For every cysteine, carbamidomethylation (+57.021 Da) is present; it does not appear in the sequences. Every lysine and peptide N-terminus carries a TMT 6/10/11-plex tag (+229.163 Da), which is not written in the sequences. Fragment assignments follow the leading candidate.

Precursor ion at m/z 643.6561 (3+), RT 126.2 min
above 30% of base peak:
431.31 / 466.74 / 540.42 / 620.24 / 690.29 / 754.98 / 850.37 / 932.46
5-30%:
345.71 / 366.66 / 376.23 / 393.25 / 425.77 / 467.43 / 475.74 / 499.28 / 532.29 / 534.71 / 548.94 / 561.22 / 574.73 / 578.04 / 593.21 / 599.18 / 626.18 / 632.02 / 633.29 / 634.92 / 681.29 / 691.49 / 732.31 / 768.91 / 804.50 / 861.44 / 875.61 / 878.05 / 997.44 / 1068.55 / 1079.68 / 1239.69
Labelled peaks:
345.71	y6(2+)
366.66	b5(2+)
376.23	y3-NH3
393.25	y3
425.77	y7(2+)
431.31	b6(2+)
466.74	b7(2+)
499.28	y8(2+)
534.71	y9(2+)
540.42	b8(2+)
593.21	y5
599.18	y10(2+)
620.24	b9(2+)
633.29	b4
690.29	y6
691.49	y6+i
732.31	b5 or y13-H2O(2+)
768.91	b12(2+)
804.50	b13(2+)
850.37	y7
861.44	b6
878.05	b14(2+)
932.46	b7
997.44	y8
1068.55	y9
1079.68	b8
1239.69	b9
Suggested sequence: FAANVEAFCPAEAFR (confidence 0.99)
Modifications: only the fixed ones; Calculated monoisotopic mass: 1927.9454 Da; Precursor mass error: +0.6 ppm; Cleavages seen: 10 of 14; Measured neutral mass: 1927.946 Da; Cleavage: one end was not made by the enzyme

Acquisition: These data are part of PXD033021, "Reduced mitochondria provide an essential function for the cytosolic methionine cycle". The analysed material came from Paratrimastix pyriformis. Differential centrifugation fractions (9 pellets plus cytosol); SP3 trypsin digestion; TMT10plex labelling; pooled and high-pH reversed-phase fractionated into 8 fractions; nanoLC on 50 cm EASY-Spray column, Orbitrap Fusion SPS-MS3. The sample: material: cells; tmt channels: differential centrifugation subcellular fractions (LOPIT). The sample was digested using trypsin. Fragmentation: CID; instrument: Orbitrap Fusion. The fragment scans are low resolution (about ±0.5 m/z).